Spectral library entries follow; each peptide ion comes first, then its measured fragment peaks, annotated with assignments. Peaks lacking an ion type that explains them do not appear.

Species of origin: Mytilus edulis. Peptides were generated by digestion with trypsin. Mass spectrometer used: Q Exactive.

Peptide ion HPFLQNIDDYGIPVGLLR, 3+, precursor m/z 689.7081
169.133	4	int(PV-CO)
175.119	13	y1
197.128	4	int(PV)
200.138	2	int(NI-CO)
228.133	3	int(NI)
254.150	4	int(PVG)
327.717	8	y6^2
364.175	11	b3-H2O
367.231	3	int(GIPV)
458.308	14	y4
477.257	3	b4-H2O
495.272	3	b4
557.375	9	y5
623.328	3	b5
637.401	3	y6-NH3
654.427	100	y6
719.355	4	b6-H2O
737.375	8	b6
767.508	3	y7
824.534	15	y8
850.455	3	b7
987.607	3	y9
1062.492	11	b9-H2O
1080.510	12	b9
1217.652	4	y11
1282.576	8	b11-H2O
1283.578	9	b11-NH3
1300.604	14	b11
Posterior probability: 0.99